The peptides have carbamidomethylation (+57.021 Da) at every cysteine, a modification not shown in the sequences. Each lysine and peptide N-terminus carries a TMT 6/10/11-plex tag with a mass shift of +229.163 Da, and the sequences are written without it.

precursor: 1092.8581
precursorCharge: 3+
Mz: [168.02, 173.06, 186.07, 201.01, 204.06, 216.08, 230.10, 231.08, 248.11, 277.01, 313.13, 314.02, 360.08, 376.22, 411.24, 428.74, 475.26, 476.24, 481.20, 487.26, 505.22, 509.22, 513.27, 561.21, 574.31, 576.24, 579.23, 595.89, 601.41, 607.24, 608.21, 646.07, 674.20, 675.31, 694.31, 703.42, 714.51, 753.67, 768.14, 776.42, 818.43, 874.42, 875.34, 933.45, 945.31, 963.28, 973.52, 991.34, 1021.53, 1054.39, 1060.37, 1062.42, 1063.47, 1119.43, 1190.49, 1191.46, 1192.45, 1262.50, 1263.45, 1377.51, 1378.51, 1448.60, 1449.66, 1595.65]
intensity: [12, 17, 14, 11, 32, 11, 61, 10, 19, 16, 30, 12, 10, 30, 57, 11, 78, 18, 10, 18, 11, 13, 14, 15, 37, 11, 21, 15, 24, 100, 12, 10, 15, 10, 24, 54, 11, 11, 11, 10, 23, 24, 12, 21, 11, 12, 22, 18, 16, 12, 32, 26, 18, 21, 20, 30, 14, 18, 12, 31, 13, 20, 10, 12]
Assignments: 475.26 -> y2 +KV; 574.31 -> y3 +V; 703.42 -> y4 +E; 818.43 -> y5 +D; 933.45 -> y6 +D; 1062.42 -> y7 +E; 1191.46 -> y8 +E; 1262.50 -> y9 +A; 1377.51 -> y10 +D; 1448.60 -> y11 +A; 1595.65 -> y12 +F; 411.24 -> b1 +T(+79.97); 607.24 -> b3 +PV; 991.34 -> b7; 1119.43 -> b8 +Q; 1190.49 -> b9 +A; 509.22 -> b3-H3PO4; 874.42 -> b6-H2O; 1021.53 -> b8-H3PO4; 579.23 -> a3; 1060.37 -> parent-H3PO4+++; 476.24 -> y2 isotope; 608.21 -> b3 isotope; 875.34 -> b6-H2O isotope; 1063.47 -> y7 isotope; 1192.45 -> y8 isotope; 1263.45 -> y9 isotope; 1378.51 -> y10 isotope; 1449.66 -> y11 isotope
Top hit: T(+79.97)PVPSTVQANTFEFADAEEDDEVKV
Confidence in the match: 99%
Modifications: phosphorylation on T1
Formula: C135[13C]8H221N30[15N]2O53P
Error: -0.1 ppm
Bonds covered: 16 of 24
Protein: Cdc42 effector protein 1 (CDC42EP1, Q00587)
Location: 367-391
Species: Homo sapiens
Observed mass: 3275.552 Da

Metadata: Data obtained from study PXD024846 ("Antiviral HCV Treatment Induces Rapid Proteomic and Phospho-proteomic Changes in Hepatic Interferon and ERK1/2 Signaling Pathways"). Organism(s): Homo sapiens. Experimental condition: material: liver biopsy; clinical group: chronic hepatitis C virus infection; treatment: before and after direct-acting antiviral therapy mixed in TMT plex. The instrument was Orbitrap Fusion. Fragment tolerance: 0.5 m/z.